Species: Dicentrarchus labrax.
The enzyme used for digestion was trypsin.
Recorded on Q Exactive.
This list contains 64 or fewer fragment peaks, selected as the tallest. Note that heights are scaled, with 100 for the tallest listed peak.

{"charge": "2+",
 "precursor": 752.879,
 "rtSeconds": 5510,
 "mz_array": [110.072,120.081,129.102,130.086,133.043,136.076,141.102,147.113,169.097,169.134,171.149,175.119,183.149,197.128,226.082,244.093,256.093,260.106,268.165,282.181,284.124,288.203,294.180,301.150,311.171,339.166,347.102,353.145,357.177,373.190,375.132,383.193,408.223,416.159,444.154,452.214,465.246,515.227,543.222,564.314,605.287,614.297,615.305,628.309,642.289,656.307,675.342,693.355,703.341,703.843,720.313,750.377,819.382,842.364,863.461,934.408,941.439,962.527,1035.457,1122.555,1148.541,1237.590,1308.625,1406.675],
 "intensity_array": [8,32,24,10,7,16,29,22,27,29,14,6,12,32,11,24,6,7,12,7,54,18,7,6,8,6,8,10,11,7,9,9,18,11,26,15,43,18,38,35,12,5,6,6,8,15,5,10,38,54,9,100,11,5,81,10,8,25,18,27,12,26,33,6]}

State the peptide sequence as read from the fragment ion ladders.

A neutral mass of 1503.743 Da follows from the precursor at m/z 752.879 with charge 2+.

y series, C-terminal residue first, counted from water plus a proton (19.018):
y1 147.113: +128.095 = K
y2 294.180: +147.067 = F
y? 408.223: +114.043 = perhaps N, or G + G
y? 465.246: +57.023 = G
y? 564.314: +99.068 = V
y? 693.355: +129.041 = E
y? 750.377: +57.022 = G
y? 863.461: +113.084 = L/I
y? 962.527: +99.066 = V
y? 1122.555: +160.028 = C(+57.02)
y? 1237.590: +115.035 = D
y? 1308.625: +71.035 = A
End of the y ladder to MH+: 196.13 = a gap that may be P + V (this step gives no order)

From a start of one proton (1.007), the b ions read from the N-terminal end:
b2 197.128: +196.121 = a gap that may be P + V (this step gives no order)
b3 268.165: +71.037 = A
b4 383.193: +115.028 = D
b5 543.222: +160.029 = C(+57.02)
b6 642.289: +99.067 = V
b? 941.439: +299.150 = a gap that may be L/I + W (this step gives no order)

Result: <gap 196.121>ADC[Carbamidomethyl]VLGEVG<gap 114.043>FK, incomplete where a mass is shown. Read L as L or I.

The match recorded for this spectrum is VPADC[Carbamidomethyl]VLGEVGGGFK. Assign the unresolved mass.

VP weighs 196.121, for the gap of 196.121.
GG weighs 114.043, for the gap of 114.043.
The peptide's calculated mass is 1503.739 Da.

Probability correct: 0.99
Labelled peaks: 147.113 (y1); 294.180 (y2); 408.223 (y4); 465.246 (y5); 564.314 (y6); 693.355 (y7); 750.377 (y8); 863.461 (y9); 962.527 (y10); 1122.555 (y11); 1237.590 (y12); 1308.625 (y13); 703.341 (y14++); 197.128 (b2); 268.165 (b3); 383.193 (b4); 543.222 (b5); 642.289 (b6); 941.439 (b9); 129.102 (y1-H2O); 130.086 (y1-NH3); 675.342 (y7-H2O); 169.134 (a2); 515.227 (a5); 614.297 (a6); 141.102 (internal-PA-CO); 169.097 (internal-PA); 260.106 (internal-C[Carbamidomethyl]V); 284.124 (internal-PAD); 347.102 (internal-ADC[Carbamidomethyl]); 373.190 (internal-C[Carbamidomethyl]VL); 375.132 (internal-DC[Carbamidomethyl]V); 444.154 (internal-PADC[Carbamidomethyl]); 656.307 (internal-PADC[Carbamidomethyl]VL); 120.081 (imm. F); 133.043 (imm. C(cam)); 703.843 (y14++ iso1)